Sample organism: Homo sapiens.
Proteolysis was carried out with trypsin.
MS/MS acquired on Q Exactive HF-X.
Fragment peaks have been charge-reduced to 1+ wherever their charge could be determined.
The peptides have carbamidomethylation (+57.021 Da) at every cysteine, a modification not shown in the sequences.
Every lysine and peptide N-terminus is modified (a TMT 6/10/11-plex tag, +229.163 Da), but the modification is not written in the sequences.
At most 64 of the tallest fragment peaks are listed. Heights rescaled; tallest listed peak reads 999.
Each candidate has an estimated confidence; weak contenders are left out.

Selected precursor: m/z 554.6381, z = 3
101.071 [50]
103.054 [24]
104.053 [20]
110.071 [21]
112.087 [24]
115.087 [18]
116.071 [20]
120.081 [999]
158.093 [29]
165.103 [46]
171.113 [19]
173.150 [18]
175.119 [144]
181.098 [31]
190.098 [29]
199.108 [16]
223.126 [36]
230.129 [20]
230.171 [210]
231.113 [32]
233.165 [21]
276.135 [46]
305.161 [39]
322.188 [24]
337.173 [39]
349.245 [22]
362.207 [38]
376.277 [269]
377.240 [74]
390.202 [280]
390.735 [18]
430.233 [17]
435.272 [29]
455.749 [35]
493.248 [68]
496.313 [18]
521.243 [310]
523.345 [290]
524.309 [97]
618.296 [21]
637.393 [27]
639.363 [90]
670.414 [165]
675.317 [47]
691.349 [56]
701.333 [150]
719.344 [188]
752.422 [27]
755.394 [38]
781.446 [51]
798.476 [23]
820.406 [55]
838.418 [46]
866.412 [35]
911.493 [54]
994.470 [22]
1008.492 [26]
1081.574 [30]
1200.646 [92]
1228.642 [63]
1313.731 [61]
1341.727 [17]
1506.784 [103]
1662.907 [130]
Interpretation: FFIDRDGFLFR 50% / FFLDRDGFLFR 50%
Mass alone cannot separate the I and L versions.
Measured neutral mass: 1660.892 Da
Peak identities (first sequence):
101.071 [50] (unknown)
103.054 [24] (unknown)
104.053 [20] (unknown)
110.071 [21] (unknown)
112.087 [24] (imm(R-NH3))
115.087 [18] (unknown)
116.071 [20] (unknown)
120.081 [999] (imm(F))
158.093 [29] (y(1)-NH3)
165.103 [46] (unknown)
171.113 [19] (unknown)
173.150 [18] (unknown)
175.119 [144] (y(1))
181.098 [31] (unknown)
190.098 [29] (unknown)
199.108 [16] (unknown)
223.126 [36] (unknown)
230.129 [20] (unknown)
230.171 [210] (cleaved tag)
231.113 [32] (unknown)
233.165 [21] (unknown)
276.135 [46] (unknown)
305.161 [39] (y(2)-NH3)
322.188 [24] (y(2))
337.173 [39] (unknown)
349.245 [22] (a(1))
362.207 [38] (unknown)
376.277 [269] (unknown)
377.240 [74] (b(1))
390.202 [280] (unknown)
390.735 [18] (unknown)
430.233 [17] (unknown)
435.272 [29] (y(3))
455.749 [35] (y(7)^2)
493.248 [68] (unknown)
496.313 [18] (a(2))
521.243 [310] (unknown)
523.345 [290] (unknown)
524.309 [97] (b(2))
618.296 [21] (unknown)
637.393 [27] (b(3))
639.363 [90] (y(5))
670.414 [165] (unknown)
675.317 [47] (unknown)
691.349 [56] (unknown)
701.333 [150] (unknown)
719.344 [188] (unknown)
752.422 [27] (b(4))
755.394 [38] (unknown)
781.446 [51] (unknown)
798.476 [23] (unknown)
820.406 [55] (unknown)
838.418 [46] (unknown)
866.412 [35] (unknown)
911.493 [54] (unknown)
994.470 [22] (unknown)
1008.492 [26] (y(8)-NH3)
1081.574 [30] (unknown)
1200.646 [92] (unknown)
1228.642 [63] (unknown)
1313.731 [61] (unknown)
1341.727 [17] (unknown)
1506.784 [103] (unknown)
1662.907 [130] (unknown)